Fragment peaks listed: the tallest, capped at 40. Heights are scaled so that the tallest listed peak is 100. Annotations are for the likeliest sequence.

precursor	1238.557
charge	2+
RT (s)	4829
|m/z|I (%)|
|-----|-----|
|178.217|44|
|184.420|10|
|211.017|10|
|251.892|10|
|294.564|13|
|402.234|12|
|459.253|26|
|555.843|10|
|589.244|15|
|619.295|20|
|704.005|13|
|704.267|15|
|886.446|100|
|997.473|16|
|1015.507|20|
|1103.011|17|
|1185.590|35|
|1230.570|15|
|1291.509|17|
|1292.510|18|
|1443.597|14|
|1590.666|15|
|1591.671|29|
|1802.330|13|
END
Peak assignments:
| m/z | ion |
|---|---|
| 886.446 | y9 |
| 1185.590 | y12 |
| 459.253 | y5 |
| 619.295 | y6 |
| 1292.510 | b12 iso1 |
| 1103.011 | y22^2+ |
| 1291.509 | b12 |
| 997.473 | y10-18 |
| 1590.666 | b15 |
| 589.244 | b5 |
| 704.267 | b6 |
| 1443.597 | b14-18 |
| 402.234 | y4 |
Best hit: C[Pyro-carbamidomethyl]KPGYDSQGSLDGLEPGLC[Carbamidomethyl]GPGTK
Conf.: 40%
Measured neutral mass: 2475.099 Da

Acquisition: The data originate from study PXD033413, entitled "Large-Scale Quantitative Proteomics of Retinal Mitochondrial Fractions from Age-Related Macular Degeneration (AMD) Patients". Sampled organism(s): Homo sapiens. Sample details: material: retinal pigment epithelium, organelle-enriched fraction; clinical group: no AMD (Minnesota Grading System stage 1). Peptides were produced with trypsin as the protease. Recorded on Orbitrap Fusion Lumos.